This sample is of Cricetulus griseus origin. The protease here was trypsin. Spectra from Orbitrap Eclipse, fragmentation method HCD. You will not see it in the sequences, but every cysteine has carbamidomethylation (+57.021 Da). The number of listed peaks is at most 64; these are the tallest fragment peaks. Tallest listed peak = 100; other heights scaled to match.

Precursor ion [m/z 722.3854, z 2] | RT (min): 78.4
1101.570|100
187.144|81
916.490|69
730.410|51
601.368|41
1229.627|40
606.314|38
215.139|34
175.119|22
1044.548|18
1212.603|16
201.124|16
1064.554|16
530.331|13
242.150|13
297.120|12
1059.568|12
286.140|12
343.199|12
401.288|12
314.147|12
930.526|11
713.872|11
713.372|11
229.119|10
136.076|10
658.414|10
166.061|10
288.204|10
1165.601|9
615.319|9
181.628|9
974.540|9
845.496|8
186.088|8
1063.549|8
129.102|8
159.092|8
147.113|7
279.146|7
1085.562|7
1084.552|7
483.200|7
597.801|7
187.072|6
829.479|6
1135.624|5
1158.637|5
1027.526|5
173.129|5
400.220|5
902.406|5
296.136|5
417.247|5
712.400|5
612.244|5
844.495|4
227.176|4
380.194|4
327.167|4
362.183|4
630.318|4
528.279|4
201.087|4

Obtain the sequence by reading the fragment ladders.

The neutral mass is 1442.756 Da for the 2+ precursor at m/z 722.3854.

y series (read from the C-terminus; start 19.018, water plus a proton):
y1 175.119: +156.101 = R
y2 288.204: +113.085 = L/I
y3 401.288: +113.084 = L/I
y4 530.331: +129.043 = E
y5 601.368: +71.037 = A
y6 730.410: +129.042 = E
y7 916.490: +186.080 = W
y8 1044.548: +128.058 = Q
y9 1101.570: +57.022 = G
y10 1229.627: +128.057 = Q
From the final y ion to the whole peptide (MH+): 214.14 = possibly L/I + T (order not shown)

b ions, from the N-terminus, starting at a proton (1.007):
b2 215.139: +214.132 = possibly L/I + T (order not shown)
b3 343.199: +128.060 = Q
b4 400.220: +57.021 = G
b5 528.279: +128.059 = Q

What the steps support is <214.132>QGQWEAELLR; they leave the rest open. L stands for leucine or isoleucine, which have the same mass.

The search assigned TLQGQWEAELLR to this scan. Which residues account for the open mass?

214.132: TL, 214.132 by calculation
The peptide's calculated mass is 1442.752 Da.

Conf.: 99%
Peaks accounted for:
| m/z | ion |
|---|---|
| 1101.570 | y9 |
| 187.144 | a2 |
| 916.490 | y7 |
| 730.410 | y6 |
| 601.368 | y5 |
| 1229.627 | y10 |
| 606.314 | y10-H2O++ |
| 215.139 | b2 |
| 175.119 | y1 |
| 1044.548 | y8 |
| 1212.603 | y10-NH3 |
| 530.331 | y4 |
| 242.150 | internal-LQ |
| 343.199 | b3 |
| 401.288 | y3 |
| 314.147 | internal-QGQ |
| 713.872 | precursor-NH3++ |
| 288.204 | y2 |
| 615.319 | y10++ |
| 186.088 | internal-QG |
| 159.092 | immonium W |
| 1085.562 | y9-NH3 M+1 |
| 1084.552 | y9-NH3 |
| 1027.526 | y8-NH3 |
| 400.220 | b4 |
| 712.400 | y6-H2O |
| 227.176 | internal-LL |
| 528.279 | b5 |
| 201.087 | internal-EA |